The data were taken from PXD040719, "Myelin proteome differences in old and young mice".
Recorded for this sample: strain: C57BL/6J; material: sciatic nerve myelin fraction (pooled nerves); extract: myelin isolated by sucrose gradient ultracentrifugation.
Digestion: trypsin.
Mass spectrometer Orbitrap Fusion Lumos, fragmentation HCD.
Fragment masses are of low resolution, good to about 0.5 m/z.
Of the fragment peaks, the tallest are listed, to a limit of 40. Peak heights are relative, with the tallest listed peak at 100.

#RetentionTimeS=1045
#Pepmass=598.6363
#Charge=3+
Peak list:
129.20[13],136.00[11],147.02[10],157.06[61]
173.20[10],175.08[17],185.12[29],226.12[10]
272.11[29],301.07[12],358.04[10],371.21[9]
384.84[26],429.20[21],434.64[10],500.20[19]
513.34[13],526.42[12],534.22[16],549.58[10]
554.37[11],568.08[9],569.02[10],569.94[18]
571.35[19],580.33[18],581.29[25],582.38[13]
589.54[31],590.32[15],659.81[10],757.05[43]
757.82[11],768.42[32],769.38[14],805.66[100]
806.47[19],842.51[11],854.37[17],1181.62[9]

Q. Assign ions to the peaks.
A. 147.02 y1 +K, 429.20 y4 +PNA, 272.11 y5^2 +N, 768.42 y7 +PQ, 384.84 y7^2, 1181.62 y12, 659.81 y13^2 +H, 757.05 y15^2 +PP, 805.66 y16^2 +P, 854.37 y17^2 +P, 569.94 y17^3, 185.12 b2 +SP, 129.20 y1-H2O, 157.06 a2, 769.38 y7+i

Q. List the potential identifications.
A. SPPPPHGDLGAPQNPNAK
Match probability: 99%